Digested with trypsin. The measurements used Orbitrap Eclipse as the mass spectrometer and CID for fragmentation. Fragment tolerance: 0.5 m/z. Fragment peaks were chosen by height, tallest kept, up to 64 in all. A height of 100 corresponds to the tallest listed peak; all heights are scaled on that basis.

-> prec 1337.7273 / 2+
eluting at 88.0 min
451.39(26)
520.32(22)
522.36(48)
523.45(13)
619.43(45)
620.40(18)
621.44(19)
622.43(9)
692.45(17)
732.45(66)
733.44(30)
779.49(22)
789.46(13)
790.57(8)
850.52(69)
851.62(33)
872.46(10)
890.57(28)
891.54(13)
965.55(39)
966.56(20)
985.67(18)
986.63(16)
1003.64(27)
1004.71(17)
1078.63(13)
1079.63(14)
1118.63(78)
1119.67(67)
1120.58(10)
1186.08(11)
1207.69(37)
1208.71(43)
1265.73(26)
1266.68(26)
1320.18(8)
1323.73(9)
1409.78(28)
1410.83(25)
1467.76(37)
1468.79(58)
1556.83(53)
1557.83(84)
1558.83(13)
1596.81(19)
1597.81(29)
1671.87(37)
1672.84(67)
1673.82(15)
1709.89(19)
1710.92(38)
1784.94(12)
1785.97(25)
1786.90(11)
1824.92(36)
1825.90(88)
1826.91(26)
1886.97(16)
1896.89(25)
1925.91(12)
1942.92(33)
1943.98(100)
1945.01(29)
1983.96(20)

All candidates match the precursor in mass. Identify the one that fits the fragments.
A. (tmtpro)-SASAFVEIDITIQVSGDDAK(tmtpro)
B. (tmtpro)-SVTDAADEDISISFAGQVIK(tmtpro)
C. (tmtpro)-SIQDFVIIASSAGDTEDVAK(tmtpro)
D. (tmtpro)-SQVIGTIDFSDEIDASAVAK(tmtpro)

Best fit: D
The b and y ion matches total 3 for A, 7 for B, 6 for C and 26 for D.

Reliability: firm
Matched peaks: y1 = 451.39, b2 = 520.32, y2 = 522.36, y2 isotope = 523.45, b3 = 619.43, b3 isotope = 620.40, y3 = 621.44, y3 isotope = 622.43, y4 = 692.45, b4 = 732.45, b4 isotope = 733.44, y5 = 779.49, b5 = 789.46, b5 isotope = 790.57, y6 = 850.52, y6 isotope = 851.62, b6-H2O = 872.46, b6 = 890.57, b6 isotope = 891.54, y7 = 965.55, y7 isotope = 966.56, b7-H2O = 985.67, b7 = 1003.64, b7 isotope = 1004.71, y8 = 1078.63, b8 = 1118.63, b8 isotope = 1119.67, y9 = 1207.69, b9 = 1265.73, b9 isotope = 1266.68, y11 = 1409.78, y11 isotope = 1410.83, b11 = 1467.76, y12 = 1556.83, b12 = 1596.81, y13 = 1671.87, b13 = 1709.89, y14 = 1784.94, b14 = 1824.92, y16-NH3 = 1925.91, y16 = 1942.92